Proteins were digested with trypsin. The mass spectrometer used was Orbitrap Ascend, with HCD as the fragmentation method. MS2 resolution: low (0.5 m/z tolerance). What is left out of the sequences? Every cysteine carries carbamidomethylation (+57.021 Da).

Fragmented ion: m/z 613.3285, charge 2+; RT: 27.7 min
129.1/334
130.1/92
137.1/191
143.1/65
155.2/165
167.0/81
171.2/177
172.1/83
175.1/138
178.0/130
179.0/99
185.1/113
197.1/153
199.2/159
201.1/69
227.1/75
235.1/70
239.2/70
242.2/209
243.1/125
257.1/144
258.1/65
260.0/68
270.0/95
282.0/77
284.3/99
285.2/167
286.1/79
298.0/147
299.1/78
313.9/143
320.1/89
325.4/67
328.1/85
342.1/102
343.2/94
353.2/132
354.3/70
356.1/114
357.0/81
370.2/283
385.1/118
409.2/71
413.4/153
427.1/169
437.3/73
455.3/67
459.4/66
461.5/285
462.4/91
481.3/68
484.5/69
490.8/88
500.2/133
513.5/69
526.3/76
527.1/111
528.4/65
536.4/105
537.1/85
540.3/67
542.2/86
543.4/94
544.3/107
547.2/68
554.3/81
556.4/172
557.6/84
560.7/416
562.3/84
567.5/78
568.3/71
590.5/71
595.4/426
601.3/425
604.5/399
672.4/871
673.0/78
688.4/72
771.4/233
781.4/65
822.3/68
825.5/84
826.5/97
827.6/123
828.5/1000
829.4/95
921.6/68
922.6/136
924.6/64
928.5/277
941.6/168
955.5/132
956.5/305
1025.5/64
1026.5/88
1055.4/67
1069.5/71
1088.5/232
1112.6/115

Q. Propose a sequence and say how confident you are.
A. LGGGLGVAGGNSTR[+10.0083]
Estimated probability: 0.99
Other possibilities: -

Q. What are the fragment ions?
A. [(143.1, "a2"), (171.2, "b2"), (185.1, "y1"), (257.1, "a4"), (285.2, "b4"), (370.2, "a5"), (437.3, "b6-H2O"), (455.3, "b6"), (528.4, "y12++"), (536.4, "b7-H2O"), (544.3, "y5"), (554.3, "b7"), (601.3, "y6"), (604.5, "p-H2O++"), (672.4, "y7"), (771.4, "y8"), (825.5, "a11"), (828.5, "y9"), (829.4, "y9 M+1"), (922.6, "b12-H2O"), (924.6, "y10-NH3"), (941.6, "y10"), (1112.6, "y13")]

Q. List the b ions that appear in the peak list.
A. b2, b4, b6 and b7.

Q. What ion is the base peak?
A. m/z 828.5, ion y9, the last 9 residues (GVAGGNSTR), charge 1+.

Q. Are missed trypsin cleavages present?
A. There are none.